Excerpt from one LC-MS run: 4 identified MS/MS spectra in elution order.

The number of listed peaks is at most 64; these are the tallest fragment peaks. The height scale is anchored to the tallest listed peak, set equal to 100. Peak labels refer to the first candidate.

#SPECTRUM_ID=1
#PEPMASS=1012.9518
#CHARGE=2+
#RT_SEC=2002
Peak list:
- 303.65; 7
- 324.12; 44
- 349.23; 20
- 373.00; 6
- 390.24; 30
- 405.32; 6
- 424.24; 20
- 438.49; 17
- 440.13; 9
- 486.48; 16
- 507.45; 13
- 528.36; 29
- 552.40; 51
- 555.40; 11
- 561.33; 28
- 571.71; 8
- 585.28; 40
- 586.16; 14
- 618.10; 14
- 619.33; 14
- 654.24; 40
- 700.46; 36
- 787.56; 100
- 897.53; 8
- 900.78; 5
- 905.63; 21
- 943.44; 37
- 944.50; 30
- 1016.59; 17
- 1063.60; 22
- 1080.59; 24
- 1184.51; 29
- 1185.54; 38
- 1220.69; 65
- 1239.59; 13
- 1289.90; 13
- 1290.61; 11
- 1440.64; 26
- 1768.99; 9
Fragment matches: [(528.36, "y4"), (585.28, "y5"), (700.46, "y6"), (787.56, "y7"), (1063.60, "y9"), (1440.64, "b13"), (586.16, "y5 iso1")]
First choice: GTSVDM[+15.9949]EPEYISDGPQQR
Confidence: very likely, 90%
Modifications: oxidation on M6
Intensity explained: 28%
Backbone bonds with an ion: 5 of 17

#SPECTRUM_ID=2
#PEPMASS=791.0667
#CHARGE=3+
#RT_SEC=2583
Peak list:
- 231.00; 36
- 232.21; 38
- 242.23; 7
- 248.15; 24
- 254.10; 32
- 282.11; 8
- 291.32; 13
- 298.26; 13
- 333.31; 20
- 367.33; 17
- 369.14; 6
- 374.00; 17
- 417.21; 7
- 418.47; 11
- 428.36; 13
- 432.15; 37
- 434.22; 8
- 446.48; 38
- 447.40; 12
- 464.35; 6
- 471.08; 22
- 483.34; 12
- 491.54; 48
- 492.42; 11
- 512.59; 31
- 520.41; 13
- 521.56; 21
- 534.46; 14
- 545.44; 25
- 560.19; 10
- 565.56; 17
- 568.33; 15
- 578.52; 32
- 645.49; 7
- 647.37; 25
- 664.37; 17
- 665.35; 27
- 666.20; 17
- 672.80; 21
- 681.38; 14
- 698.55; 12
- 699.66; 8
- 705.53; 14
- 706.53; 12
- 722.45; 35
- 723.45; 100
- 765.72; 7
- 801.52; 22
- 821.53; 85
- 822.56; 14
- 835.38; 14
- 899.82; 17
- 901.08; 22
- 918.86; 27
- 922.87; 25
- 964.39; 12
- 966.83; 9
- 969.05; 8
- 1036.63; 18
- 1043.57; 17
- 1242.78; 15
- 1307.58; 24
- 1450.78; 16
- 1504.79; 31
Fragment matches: [(232.21, "y2"), (333.31, "y3"), (434.22, "y4"), (491.54, "y5"), (578.52, "y6"), (665.35, "y7"), (722.45, "y8"), (821.53, "y9"), (1036.63, "y11"), (446.48, "b4"), (417.21, "y4-NH3"), (647.37, "y7-H2O"), (705.53, "y8-NH3"), (428.36, "b4-H2O"), (681.38, "b7-H2O"), (447.40, "b4 iso1"), (492.42, "y5 iso1"), (822.56, "y9 iso1")]
First choice: KTTN[+0.9840]GPVSLFSTTNTVGSSGTTGR
Confidence: very likely, 85%
Modifications: deamidation on N4
Intensity explained: 35%
Backbone bonds with an ion: 10 of 23

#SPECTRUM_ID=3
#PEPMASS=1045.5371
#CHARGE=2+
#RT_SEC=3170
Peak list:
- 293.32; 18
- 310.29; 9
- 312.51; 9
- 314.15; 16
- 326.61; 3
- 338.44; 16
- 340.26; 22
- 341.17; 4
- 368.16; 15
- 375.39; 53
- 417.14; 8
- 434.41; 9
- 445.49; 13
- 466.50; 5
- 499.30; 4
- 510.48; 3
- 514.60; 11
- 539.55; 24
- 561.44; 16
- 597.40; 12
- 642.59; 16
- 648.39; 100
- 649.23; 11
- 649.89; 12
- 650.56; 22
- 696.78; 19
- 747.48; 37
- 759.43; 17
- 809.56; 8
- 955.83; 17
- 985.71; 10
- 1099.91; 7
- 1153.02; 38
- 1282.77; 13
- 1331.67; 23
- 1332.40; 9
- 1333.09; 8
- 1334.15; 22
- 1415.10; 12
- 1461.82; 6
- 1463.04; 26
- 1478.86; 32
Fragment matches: [(375.39, "y3"), (561.44, "y4"), (648.39, "y5"), (747.48, "y6"), (1331.67, "y11"), (1478.86, "y12"), (759.43, "b7"), (1461.82, "y12-NH3"), (466.50, "b5-H2O"), (649.23, "y5 iso1")]
First choice: LLVTGQM[+15.9949]PTEEQVSWLSR
Confidence: very likely, 90%
Modifications: oxidation on M7
Intensity explained: 41%
Backbone bonds with an ion: 6 of 17

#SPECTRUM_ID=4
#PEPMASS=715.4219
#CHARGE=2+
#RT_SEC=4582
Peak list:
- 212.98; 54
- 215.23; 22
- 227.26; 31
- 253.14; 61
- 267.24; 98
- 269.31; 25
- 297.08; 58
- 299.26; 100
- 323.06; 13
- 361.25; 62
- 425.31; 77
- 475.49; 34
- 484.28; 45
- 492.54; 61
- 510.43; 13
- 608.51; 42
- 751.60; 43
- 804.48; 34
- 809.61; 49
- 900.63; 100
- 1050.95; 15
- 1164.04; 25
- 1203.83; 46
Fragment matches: [(267.24, "y2"), (608.51, "y5"), (804.48, "y7"), (1203.83, "y11"), (227.26, "b2"), (425.31, "b4"), (1050.95, "b10"), (1164.04, "b11")]
First choice: IIVVSNPVDILTF
Confidence: near certain, 99%
Modifications: none
Intensity explained: 33%
Backbone bonds with an ion: 6 of 12

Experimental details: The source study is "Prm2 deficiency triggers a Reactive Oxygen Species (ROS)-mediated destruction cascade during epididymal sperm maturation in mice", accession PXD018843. The sample analysed here came from Mus musculus. Sperm lysed in RIPA with DTT; SDS-PAGE, lanes cut into 12 fractions, in-gel tryptic digestion; nanoAcquity LC on HSS-T3 C18 column coupled to LTQ Orbitrap Elite; label-free quantification. Protease: trypsin. Instrument used: LTQ Orbitrap Elite. Fragmentation used: CID. Low-resolution MS/MS; allow 0.5 m/z on fragment masses.